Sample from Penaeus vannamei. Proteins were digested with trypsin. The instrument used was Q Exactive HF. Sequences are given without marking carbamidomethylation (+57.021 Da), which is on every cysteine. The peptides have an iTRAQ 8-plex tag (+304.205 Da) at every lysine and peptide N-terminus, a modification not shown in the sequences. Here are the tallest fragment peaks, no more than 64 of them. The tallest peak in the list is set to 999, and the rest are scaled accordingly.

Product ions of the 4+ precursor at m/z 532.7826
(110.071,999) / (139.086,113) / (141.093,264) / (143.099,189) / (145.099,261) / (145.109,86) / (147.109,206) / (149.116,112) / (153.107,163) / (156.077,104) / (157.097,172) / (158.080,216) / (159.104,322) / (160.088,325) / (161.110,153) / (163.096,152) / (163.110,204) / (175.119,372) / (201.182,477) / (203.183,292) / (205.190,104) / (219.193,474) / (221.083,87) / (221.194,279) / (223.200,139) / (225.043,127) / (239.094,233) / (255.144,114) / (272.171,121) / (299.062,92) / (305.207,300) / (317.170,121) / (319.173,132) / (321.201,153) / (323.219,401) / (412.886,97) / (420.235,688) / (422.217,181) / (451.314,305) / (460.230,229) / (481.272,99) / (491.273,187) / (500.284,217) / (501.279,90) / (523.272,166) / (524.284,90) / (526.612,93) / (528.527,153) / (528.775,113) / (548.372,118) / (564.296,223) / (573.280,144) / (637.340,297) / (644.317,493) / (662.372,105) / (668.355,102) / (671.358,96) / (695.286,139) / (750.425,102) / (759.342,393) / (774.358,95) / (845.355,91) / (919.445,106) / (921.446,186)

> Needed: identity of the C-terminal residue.
R = arginine.

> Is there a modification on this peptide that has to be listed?
No reportable modification.

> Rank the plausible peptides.
DCDKHNLHEVPR, probability 0.99

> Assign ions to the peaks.
immonium H (110.07), y1 (175.12), y2-NH3 (255.14), y2 (272.17), y5++ (319.17), b1 (420.24), b5+++ (422.22), b6+++ (460.23), y4 (500.28), precursor-NH3++++ (528.53), precursor-NH3++++ 13C (528.78), b4++ (564.30), y5 (637.34), b3 (695.29), y6 (750.43)

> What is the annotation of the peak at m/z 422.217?
The peak at m/z 422.217 comes from b5+++, that is, the first 5 residues (DCDKH), charge 3+.

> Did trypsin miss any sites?
1 left uncut: after K4.